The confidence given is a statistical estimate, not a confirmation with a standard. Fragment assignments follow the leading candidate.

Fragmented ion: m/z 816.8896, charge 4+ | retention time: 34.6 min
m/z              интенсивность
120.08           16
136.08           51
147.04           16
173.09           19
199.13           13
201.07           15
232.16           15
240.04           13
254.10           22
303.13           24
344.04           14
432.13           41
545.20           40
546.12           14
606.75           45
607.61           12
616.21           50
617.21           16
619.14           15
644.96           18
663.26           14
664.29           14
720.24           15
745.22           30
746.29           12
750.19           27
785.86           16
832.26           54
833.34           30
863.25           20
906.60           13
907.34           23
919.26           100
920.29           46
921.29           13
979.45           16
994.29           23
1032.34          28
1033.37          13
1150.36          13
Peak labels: 120.08 [F immonium], 136.08 [Y immonium], 173.09 [b2], 201.07 [b4^2+], 232.16 [y2], 254.10 [b3-H2O], 303.13 [y3], 432.13 [y4], 545.20 [y5], 546.12 [y5 M+1], 616.21 [y6], 617.21 [y6 M+1], 663.26 [b6], 745.22 [y7], 746.29 [y7 M+1], 832.26 [y8], 833.34 [y8 M+1], 907.34 [b16^2+], 919.26 [y9], 920.29 [y9 M+1], 979.45 [b17-H2O^2+], 1032.34 [y10]
Call: ATVEDFPLC[+57.0215]VHLVSDEYEQLSSEALEAGR [0.99]
Modifications: carbamidomethylation on C9
Chemical formula: C141H218N36O51S
Calculated monoisotopic mass: 3263.5292 Da
Error: +0.0 ppm
Share of listed intensity explained: 68%
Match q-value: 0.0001
Protein match: Large ribosomal subunit protein uL16 (RpL10, O61231)
Precursor neutral mass: 3263.529 Da
Order not fixed by the main ion series: A1-T2, V3-E4, D5-F6, P7-E16, Y17-Q19, G28-R29

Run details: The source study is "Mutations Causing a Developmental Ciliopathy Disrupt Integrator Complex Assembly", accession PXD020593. Species in the dataset: Drosophila melanogaster and Homo sapiens. Sample conditions: strain: S2. For digestion, trypsin was used. What were the spectra measured on? Orbitrap Fusion. Fragment masses are of low resolution, good to about 0.5 m/z.